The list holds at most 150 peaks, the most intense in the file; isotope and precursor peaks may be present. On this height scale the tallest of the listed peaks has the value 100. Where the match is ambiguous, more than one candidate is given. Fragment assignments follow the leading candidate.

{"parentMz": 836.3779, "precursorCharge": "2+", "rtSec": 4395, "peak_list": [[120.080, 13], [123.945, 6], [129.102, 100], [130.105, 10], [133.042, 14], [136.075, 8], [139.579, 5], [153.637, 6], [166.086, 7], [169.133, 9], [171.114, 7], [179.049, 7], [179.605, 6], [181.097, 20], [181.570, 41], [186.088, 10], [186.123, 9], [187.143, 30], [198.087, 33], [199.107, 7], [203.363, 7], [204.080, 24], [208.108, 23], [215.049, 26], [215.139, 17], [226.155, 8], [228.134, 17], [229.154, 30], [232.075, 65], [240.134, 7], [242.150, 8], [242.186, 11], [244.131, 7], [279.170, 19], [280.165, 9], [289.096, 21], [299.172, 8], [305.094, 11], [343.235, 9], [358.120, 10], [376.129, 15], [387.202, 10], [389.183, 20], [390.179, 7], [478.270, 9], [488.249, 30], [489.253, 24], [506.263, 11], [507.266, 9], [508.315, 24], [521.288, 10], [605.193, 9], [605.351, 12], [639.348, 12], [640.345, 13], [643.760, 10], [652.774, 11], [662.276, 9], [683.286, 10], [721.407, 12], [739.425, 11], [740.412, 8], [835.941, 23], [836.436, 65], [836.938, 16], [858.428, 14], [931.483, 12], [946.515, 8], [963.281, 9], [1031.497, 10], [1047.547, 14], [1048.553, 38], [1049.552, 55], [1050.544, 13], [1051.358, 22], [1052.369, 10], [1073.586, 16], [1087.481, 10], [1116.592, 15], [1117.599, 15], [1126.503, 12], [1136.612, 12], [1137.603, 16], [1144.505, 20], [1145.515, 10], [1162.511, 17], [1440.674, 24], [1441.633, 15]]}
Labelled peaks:
120.080	Imm-F
133.042	Imm-C(cam)
166.086	y1
204.080	a2
232.075	b2
279.170	y2
289.096	b3
299.172	int NAL
305.094	int C(+57.02)GS
343.235	int LKT
358.120	b4-H2O
376.129	b4
508.315	y4
963.281	b9-NH3
1049.552	y9
1051.358	b10
1052.369	b10 iso1
1136.612	y10
1440.674	y13
Best candidate: AC(+57.02)GSC(+57.02)SNENALKTIF [secure, 99%]
Modifications: carbamidomethylation on C2 and carbamidomethylation on C5
Chemical formula: C68H110N20O25S2
Calculated monoisotopic mass: 1670.7392 Da
Precursor error: +1.2 ppm
Intensity explained: 26%
Bonds covered: 9 of 14
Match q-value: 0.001
From protein: 4-aminobutyrate aminotransferase, mitochondrial (ABAT, P80404)
Termini: one end was not made by the enzyme

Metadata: Origin (species): Homo sapiens. For digestion, chymotrypsin was used. Peptides were fragmented with HCD and the spectra were recorded on Orbitrap Eclipse.